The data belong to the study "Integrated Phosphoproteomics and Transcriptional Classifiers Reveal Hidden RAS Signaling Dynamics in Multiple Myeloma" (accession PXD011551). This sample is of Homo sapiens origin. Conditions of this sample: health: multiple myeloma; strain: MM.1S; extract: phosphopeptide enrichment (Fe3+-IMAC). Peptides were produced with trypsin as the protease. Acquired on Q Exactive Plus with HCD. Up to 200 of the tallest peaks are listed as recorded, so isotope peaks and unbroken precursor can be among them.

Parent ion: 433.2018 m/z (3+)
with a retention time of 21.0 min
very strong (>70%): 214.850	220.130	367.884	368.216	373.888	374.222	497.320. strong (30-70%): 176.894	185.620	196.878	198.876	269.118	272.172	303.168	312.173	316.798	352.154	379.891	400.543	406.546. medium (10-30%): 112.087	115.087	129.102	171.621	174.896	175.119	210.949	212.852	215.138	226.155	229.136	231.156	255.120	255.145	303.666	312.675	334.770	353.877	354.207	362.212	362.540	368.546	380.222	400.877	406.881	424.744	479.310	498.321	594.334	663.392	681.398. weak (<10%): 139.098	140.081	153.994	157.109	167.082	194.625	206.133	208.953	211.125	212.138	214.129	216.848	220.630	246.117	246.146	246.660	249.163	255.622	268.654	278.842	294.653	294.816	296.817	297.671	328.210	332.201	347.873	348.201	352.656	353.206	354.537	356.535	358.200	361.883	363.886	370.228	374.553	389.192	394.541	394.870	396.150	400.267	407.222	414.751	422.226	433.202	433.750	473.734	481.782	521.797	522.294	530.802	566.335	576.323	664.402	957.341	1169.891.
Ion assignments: 175.12 [y1 +R] | 272.17 [y2 +P] | 400.27 [y3 +K] | 497.32 [y4 +P] | 249.16 [y4^2+] | 214.13 [b2 +RG] | 370.23 [b3 +R] | 185.62 [b3^2+] | 269.12 [b4^2+ +S(ph)] | 157.11 [y1-H2O] | 255.15 [y2-NH3] | 479.31 [y4-H2O] | 566.34 [y5-H3PO4] | 663.39 [y6-H3PO4] | 332.20 [y6-H3PO4^2+] | 353.21 [b3-NH3] | 220.13 [b4-H3PO4^2+] | 268.65 [b5-H3PO4^2+] | 352.15 [b6-H3PO4^2+] | 400.54 [parent-H3PO4^3+] | 433.20 [parent^3+] | 112.09 [immonium R-NH3] | 220.63 [b4-H3PO4^2+ isotope] | 352.66 [b6-H3PO4^2+ isotope] | 400.88 [parent-H3PO4^3+ isotope] | 498.32 [y4 isotope]
Possible peptides: {"RGRS(ph)PS(ph)PKPR": "confident, 99%"}
Modified residues: phosphorylation on S4 and phosphorylation on S6 | Elemental formula: C47H86N20O19P2 | Theoretical neutral mass: 1296.5853 Da | Mass error: -1.4 ppm | Intensity explained: 31% | Backbone bonds with an ion: 7 of 9 | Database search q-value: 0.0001 | From protein: Serine/arginine repetitive matrix protein 2 (SRRM2, Q9UQ35) | Protein positions: 1759-1768